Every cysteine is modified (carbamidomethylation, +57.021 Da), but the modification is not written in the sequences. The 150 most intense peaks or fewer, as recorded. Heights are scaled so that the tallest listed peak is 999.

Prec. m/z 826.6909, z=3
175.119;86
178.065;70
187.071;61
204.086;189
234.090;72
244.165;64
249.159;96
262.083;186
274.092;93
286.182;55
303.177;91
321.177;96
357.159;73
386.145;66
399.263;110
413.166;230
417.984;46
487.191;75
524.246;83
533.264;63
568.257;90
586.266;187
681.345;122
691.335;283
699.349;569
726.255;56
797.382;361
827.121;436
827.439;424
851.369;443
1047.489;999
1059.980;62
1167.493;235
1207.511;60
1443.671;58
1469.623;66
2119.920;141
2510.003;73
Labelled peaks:
ion	m/z
y_9	1047.489
b_6	699.349
y_7	851.369
y_6	691.335
int PEGE	413.166
b_5	586.266
b_6-H2O	681.345
y_2	303.177
b_5-H2O	568.257
y_1	175.119
y_9 2+	524.246
b_4	487.191
int CPV	357.159
b_3	386.145
y_4	533.264
int EG	187.071
y_10	1207.511
Interpretation: CPQTVIPEGECCPVCSATEQR
Conf.: 99%
PTMs: only the fixed ones
Calculated monoisotopic mass: 2477.0444 Da
Mass error: +2.6 ppm
From protein: Isoform 2 of Extracellular matrix protein 2 (ECM2, O94769-2)
Position in protein: 143-163
Protein's organism: Homo sapiens

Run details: The sample material stems from Homo sapiens. Sample details: material: cerebrospinal fluid. Proteolysis: trypsin. MS used: Q Exactive. Fragment peaks have been charge-reduced to 1+ wherever their charge could be determined.